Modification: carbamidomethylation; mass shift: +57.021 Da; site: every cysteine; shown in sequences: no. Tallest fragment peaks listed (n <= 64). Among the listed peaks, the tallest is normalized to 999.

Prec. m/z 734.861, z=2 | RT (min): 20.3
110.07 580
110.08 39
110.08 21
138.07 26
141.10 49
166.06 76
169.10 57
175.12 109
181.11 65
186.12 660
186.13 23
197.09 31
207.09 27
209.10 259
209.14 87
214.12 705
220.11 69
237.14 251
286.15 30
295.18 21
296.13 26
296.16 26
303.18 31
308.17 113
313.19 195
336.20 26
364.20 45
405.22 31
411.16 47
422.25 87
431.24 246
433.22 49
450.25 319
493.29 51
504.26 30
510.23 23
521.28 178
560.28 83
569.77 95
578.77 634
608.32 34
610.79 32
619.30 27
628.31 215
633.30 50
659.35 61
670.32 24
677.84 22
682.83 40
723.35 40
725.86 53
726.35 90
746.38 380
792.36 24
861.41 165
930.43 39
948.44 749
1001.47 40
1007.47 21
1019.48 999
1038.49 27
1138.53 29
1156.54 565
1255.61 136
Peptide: NVVHASDSVEGAQR 99%
Modified residues: none; Chemical formula: C59H97N21O23; Intensity explained: 93%; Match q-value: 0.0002; Protein match: Nucleoside diphosphate kinase (NME4, A0A671W9T0); Location: 155-168; Order not fixed by the main ion series: G11-A12
Explained peaks: 175.12 -> y1; 303.18 -> y2; 431.24 -> y4; 560.28 -> y5; 659.35 -> y6; 746.38 -> y7; 861.41 -> y8; 948.44 -> y9; 1019.48 -> y10; 1156.54 -> y11; 578.77 -> y11++; 1255.61 -> y12; 628.31 -> y12++; 677.84 -> y13++; 214.12 -> b2; 313.19 -> b3; 450.25 -> b4; 521.28 -> b5; 608.32 -> b6; 723.35 -> b7; 1038.49 -> b10; 286.15 -> y2-NH3; 930.43 -> y9-H2O; 1001.47 -> y10-H2O; 1138.53 -> y11-H2O; 569.77 -> y11-H2O++; 619.30 -> y12-H2O++; 197.09 -> b2-NH3; 295.18 -> b3-H2O; 296.16 -> b3-NH3; 433.22 -> b4-NH3; 504.26 -> b5-NH3; 792.36 -> b8-H2O; 186.12 -> a2; 422.25 -> a4; 493.29 -> a5; 725.86 -> parent-H2O++; 726.35 -> parent-NH3++; 181.11 -> int. HA-CO; 209.10 -> int. HA; 209.14 -> int. VH-CO; 237.14 -> int. VH; 296.13 -> int. HAS; 308.17 -> int. VHA; 336.20 -> int. VVH; 411.16 -> int. HASD; 110.07 -> imm H

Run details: The sample was taken from Sparus aurata. Peptides were generated by digestion with trypsin. Instrument | Q Exactive.